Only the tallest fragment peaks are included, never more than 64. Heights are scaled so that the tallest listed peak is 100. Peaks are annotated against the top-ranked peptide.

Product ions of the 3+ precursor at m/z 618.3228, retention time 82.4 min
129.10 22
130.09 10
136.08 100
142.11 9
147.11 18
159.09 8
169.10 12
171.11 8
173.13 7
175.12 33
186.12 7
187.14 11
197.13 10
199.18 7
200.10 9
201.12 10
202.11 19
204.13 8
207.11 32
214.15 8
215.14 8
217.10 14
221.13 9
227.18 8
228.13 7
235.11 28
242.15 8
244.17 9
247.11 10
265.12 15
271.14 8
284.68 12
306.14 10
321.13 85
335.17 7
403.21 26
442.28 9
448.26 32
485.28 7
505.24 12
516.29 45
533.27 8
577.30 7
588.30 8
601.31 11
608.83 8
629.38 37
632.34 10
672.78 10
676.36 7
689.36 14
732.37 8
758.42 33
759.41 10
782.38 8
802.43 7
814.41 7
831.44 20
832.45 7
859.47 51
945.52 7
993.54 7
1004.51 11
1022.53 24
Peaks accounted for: y1 = 175.12 | y3 = 403.21 | y3 2+ = 202.11 | y4 = 516.29 | y5 = 629.38 | y6 = 758.42 | y7 = 859.47 | y8 = 1022.53 | b2 = 235.11 | b3 = 306.14 | b5 = 505.24 | b7 = 732.37 | b8 = 831.44 | y8-H2O = 1004.51 | b2-H2O = 217.10 | b8-NH3 = 814.41 | a2 = 207.11 | int(LL-CO) = 199.18 | int(AQ) = 200.10 | int(LL) = 227.18 | int(LN) = 228.13 | int(YT-H2O) = 247.11 | int(YT) = 265.12 | int(AQA) = 271.14 | imm. Y = 136.08
Candidates:
  AYAQALNVYTELLNNR 0.99
PTMs: none | Chemical formula: C82H129N23O26 | Calculated monoisotopic mass: 1851.9479 Da | Precursor mass error: -0.7 ppm | Bonds covered: 11 of 15 | Protein: Small ribosomal subunit protein mS39 (Ptcd3, Q14C51) | Protein positions: 270-285 | Taxon: Mus musculus | Neutral mass: 1851.947 Da | Order taken from the database: A1-Y2, Q4-A5, L6-N7

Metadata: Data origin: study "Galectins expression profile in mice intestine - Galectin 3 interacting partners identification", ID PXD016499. Sample species: Mus musculus. Conditions of this sample: strain: C57BL/6; material: jejunum enterocytes. Proteins were cut into peptides with trypsin. The fragments were produced by HCD.